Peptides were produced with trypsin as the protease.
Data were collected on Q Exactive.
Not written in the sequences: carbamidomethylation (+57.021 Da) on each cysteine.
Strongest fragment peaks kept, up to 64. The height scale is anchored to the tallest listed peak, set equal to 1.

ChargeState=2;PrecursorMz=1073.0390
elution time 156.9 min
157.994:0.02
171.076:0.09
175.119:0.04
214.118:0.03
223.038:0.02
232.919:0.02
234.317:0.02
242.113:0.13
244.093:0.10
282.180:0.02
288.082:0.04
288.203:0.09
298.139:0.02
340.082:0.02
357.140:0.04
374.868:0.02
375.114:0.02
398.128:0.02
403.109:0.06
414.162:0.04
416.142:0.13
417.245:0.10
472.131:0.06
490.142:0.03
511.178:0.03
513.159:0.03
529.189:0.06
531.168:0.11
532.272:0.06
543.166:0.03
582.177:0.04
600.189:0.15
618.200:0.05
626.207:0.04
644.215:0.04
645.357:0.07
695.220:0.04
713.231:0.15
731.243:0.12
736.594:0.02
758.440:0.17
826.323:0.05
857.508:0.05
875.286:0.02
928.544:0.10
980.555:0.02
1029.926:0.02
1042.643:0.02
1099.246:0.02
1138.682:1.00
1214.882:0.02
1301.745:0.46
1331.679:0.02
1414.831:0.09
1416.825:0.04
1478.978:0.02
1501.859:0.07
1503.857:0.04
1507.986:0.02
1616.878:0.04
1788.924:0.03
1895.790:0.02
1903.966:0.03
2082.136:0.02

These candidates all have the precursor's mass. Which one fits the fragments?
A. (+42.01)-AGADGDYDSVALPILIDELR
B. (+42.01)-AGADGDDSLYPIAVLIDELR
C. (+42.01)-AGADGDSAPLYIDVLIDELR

Answer: B
Tally of matched b and y ions: 14 for A, 22 for B and 15 for C.

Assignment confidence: near certain, 99%
Labelled peaks:
171.076: b2
175.119: y1
214.118: a3
242.113: b3
244.093: GAD internal
282.180: PIA internal
288.082: DGD internal
288.203: y2
357.140: b4
375.114: GDDS internal
403.109: DGDD internal
414.162: b5
417.245: y3
511.178: b6-H2O
529.189: b6
532.272: y4
626.207: b7-H2O
644.215: b7
645.357: y5
713.231: b8-H2O
731.243: b8
758.440: y6
826.323: b9-H2O
857.508: y7
928.544: y8
1138.682: y10
1301.745: y11
1414.831: y12
1501.859: y13
1616.878: y14
1788.924: y16
1903.966: y17